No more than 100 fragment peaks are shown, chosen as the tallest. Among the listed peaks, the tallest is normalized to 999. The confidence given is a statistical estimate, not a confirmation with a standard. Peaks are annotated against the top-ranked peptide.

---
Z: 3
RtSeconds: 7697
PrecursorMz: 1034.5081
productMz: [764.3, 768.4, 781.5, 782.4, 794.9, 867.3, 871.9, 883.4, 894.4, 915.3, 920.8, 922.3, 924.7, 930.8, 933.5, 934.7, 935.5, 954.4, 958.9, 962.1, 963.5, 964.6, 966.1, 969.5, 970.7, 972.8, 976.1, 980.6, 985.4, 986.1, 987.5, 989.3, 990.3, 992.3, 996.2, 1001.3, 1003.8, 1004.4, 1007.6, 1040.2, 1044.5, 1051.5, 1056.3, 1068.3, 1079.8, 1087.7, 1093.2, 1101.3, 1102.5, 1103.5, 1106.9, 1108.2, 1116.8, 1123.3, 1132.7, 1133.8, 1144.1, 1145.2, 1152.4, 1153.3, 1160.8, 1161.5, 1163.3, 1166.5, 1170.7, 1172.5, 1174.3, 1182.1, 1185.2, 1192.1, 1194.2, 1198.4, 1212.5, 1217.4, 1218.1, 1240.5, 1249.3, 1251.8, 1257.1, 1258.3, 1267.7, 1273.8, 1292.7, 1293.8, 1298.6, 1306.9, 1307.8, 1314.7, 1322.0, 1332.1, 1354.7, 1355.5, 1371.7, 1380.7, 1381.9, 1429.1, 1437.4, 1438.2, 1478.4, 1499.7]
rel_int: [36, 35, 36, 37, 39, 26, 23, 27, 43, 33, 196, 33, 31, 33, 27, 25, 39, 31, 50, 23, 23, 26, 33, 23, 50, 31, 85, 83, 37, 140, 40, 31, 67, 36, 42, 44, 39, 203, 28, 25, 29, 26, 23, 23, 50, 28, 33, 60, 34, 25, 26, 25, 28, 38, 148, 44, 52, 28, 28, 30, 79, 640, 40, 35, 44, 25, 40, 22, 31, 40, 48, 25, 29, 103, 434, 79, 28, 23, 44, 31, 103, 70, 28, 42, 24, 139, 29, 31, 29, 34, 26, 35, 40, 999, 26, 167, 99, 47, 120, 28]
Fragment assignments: 1044.5 [y8]; 1004.4 [y17 2+]; 1132.7 [y19 2+ +WA]; 1161.5 [y20 2+ +G]; 1217.4 [y21 2+ +L]; 1380.7 [y24 2+ +PEV]; 920.8 [y24 3+]; 1437.4 [y25 2+ +N]; 781.5 [b7]
Proposed sequence: DLNPEVLGWAGSVYERTLGEEKYTFVE - 99%
Mods: none
Intensity explained: 37%
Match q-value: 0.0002
Protein match: T-complex protein 1 subunit zeta (cct6, O94515)
Position in protein: 337-363
Organism: Schizosaccharomyces pombe

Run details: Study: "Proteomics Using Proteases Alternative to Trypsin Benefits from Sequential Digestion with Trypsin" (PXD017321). Source organism: Schizosaccharomyces pombe OY26. Acquired on LTQ Orbitrap Elite with CID. Expect fragment mass errors of up to 0.5 m/z.